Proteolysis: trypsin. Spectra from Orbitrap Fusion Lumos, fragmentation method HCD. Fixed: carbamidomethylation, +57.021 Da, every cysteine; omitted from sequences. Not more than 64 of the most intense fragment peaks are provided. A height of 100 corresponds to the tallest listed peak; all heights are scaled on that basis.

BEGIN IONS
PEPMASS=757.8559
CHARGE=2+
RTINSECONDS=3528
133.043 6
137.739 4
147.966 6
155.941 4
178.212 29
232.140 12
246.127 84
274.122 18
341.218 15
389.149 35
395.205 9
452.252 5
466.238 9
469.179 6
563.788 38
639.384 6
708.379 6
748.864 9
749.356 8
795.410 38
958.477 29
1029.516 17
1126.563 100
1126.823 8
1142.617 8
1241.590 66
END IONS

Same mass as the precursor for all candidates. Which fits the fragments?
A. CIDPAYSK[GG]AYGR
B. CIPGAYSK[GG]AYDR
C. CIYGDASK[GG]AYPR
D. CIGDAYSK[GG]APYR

Best fit: A

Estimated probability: 0.99
Annotation:
133.043	a(1)
232.140	y(2)
246.127	a(2)
274.122	b(2)
389.149	b(3)
395.205	y(3)
466.238	y(4)
563.788	y(9)²⁺
708.379	y(5)
795.410	y(6)
958.477	y(7)
1029.516	y(8)
1126.563	y(9)
1241.590	y(10)